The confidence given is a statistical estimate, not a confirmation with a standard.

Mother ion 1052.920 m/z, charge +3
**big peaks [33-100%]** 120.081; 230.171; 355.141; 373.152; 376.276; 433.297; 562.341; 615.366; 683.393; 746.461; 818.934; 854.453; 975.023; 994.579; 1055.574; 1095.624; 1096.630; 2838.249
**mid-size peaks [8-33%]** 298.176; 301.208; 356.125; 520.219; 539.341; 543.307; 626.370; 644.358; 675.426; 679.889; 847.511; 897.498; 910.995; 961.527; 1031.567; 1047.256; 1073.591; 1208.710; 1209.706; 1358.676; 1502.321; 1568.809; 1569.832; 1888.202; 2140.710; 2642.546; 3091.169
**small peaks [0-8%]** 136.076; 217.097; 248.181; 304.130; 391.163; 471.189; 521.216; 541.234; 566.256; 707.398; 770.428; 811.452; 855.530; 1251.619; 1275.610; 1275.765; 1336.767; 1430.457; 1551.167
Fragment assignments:
376.276	y1 +K[TMT6plex]
433.297	y2 +G
562.341	y3 +E
675.426	y4 +L
746.461	y5 +A
847.511	y6 +T
994.579	y7 +F
1095.624	y8 +T
1208.710	y9 +I
1336.767	y10 +Q
301.208	b1 +[TMT6plex]-A
543.307	b3 +NQ
644.358	b4 +T
615.366	b7 2+ +LK[TMT6plex]D
679.889	b8 2+ +E
818.934	b10 2+ +YD
854.453	b11 2+ +A
910.995	b12 2+ +L
975.023	b13 2+ +Q
1031.567	b14 2+ +I
120.081	F immonium
136.076	Y immonium
230.171	cleaved tag
1096.630	y8 M+1
1209.706	y9 M+1
Possible identities: {"[TMT6plex]-ANQTLK[TMT6plex]DEYDALQITFTALEGK[TMT6plex]": 0.99}
Modifications: a TMT 6/10/11-plex tag on the N-terminus, a TMT 6/10/11-plex tag on K6 and a TMT 6/10/11-plex tag on K22; Monoisotopic mass: 3155.7323 Da; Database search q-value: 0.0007; From protein: Autophagy-related protein 16-1 (ATG16L1, Q676U5); Neutral mass: 3155.738 Da; Residues whose order the peaks leave open: N2-Q3, L5-D7, Y9-D10

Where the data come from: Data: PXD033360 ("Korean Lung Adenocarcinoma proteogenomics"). The sample is from Homo sapiens. Recorded for this sample: material: lung tissue; clinical group: never-smoker lung adenocarcinoma without EGFR or ALK alteration; extract: tryptic peptides, high-pH reversed-phase fraction, global proteome; fraction: 22. Cleaved with trypsin. Recorded with HCD fragmentation (instrument: Q Exactive).